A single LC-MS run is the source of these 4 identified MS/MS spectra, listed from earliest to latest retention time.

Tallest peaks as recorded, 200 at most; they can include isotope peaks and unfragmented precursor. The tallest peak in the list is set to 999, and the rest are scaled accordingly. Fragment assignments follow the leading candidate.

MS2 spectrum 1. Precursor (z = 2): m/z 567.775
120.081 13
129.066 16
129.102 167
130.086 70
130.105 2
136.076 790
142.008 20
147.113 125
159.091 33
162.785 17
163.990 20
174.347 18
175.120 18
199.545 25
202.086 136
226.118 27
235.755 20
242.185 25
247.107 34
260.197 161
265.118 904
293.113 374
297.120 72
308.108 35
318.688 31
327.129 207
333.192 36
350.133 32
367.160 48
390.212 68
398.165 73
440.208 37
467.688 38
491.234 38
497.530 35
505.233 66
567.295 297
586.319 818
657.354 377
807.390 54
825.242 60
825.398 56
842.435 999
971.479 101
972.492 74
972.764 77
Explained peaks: 129.10 y1-18; 130.09 y1-17; 130.11 y1-18 M+1; 136.08 imm. Y; 147.11 y1; 242.19 y2-18; 260.20 y2; 265.12 a2; 293.11 b2; 327.13 int PND; 350.13 b3; 398.17 int APND; 586.32 y5; 657.35 y6; 842.44 y8; 971.48 y9
Proposed peptides:
* YEGQAPNDLK - near certain, 99%
Cleavages seen: 7 of 9

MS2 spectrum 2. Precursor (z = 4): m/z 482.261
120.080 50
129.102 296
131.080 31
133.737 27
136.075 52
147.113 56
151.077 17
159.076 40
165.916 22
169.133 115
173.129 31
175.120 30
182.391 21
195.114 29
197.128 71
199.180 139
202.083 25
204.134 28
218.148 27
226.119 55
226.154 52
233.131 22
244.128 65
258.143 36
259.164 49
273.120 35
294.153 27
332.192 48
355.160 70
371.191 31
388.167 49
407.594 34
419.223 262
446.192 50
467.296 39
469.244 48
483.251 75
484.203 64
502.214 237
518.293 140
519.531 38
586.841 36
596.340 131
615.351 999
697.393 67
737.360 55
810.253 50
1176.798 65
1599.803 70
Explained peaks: 129.10 y1-18; 147.11 y1; 169.13 int PV-28; 197.13 int PV; 202.08 int SN; 218.15 y2; 226.12 b2-18; 226.15 int PK; 244.13 b2; 258.14 int KE; 273.12 int SNA; 332.19 y3; 355.16 b3-18; 371.19 int IQE; 419.22 y4; 467.30 int PKIQ; 484.20 b4-18; 502.21 b4; 518.29 y5; 596.34 int PKIQE; 615.35 y6
Proposed peptides:
* DKEEIPKIQETPVSNAK - near certain, 99%
Cleavages seen: 8 of 16

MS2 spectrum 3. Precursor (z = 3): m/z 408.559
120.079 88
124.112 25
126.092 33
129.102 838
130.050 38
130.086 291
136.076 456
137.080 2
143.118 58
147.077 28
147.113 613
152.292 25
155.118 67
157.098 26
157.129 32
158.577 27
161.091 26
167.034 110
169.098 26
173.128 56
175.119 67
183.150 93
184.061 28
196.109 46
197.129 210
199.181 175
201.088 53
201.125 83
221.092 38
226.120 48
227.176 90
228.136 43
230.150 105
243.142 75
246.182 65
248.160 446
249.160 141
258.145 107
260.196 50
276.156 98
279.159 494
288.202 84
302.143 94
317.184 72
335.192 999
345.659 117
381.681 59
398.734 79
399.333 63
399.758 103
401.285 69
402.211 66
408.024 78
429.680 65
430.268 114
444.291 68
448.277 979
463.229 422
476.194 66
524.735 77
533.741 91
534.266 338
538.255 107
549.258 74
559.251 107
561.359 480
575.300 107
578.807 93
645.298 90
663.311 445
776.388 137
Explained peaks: 129.10 y1-18; 130.09 y1-17; 136.08 imm. Y; 137.08 imm. Y M+1; 147.11 y1; 173.13 int LS-28; 199.18 int LL-28; 201.09 int AE; 201.13 int LS; 221.09 int GY; 226.12 b2-17; 227.18 int LL; 230.15 y2-18; 243.14 b2; 248.16 y2; 317.18 y3-18; 335.19 y3; 430.27 y4-18; 448.28 y4; 463.23 b4; 534.27 b5; 561.36 y5; 645.30 b6-18; 663.31 b6; 776.39 b7
Proposed peptides:
* NKGYAELLSTK - near certain, 99%
Cleavages seen: 8 of 10

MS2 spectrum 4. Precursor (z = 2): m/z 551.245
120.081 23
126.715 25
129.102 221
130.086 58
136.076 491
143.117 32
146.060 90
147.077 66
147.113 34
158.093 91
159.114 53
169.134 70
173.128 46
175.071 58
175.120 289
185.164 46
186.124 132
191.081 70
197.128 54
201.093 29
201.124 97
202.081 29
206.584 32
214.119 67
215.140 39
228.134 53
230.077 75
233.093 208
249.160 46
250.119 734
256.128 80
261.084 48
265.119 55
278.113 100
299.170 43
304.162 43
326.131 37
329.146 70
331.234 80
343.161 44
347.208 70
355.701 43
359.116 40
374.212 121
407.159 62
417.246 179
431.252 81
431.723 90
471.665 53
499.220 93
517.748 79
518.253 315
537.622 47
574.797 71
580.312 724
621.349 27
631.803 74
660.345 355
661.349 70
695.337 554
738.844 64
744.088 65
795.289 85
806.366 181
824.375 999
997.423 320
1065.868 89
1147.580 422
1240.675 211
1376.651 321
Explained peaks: 136.08 imm. Y; 158.09 y1-17; 175.12 y1; 250.12 a2; 261.08 b2-17; 278.11 b2; 304.16 y2; 407.16 b3; 417.25 y3; 580.31 y4; 695.34 y5; 806.37 y6-18; 824.38 y6
Proposed peptides:
* NYEDYIER - near certain, 99%
Cleavages seen: 6 of 7

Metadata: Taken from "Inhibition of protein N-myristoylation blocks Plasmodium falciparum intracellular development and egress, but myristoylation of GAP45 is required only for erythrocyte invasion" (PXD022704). The specimen is from Plasmodium falciparum 3D7. For digestion, trypsin was used. The mass spectrometer used for acquisition was Q Exactive.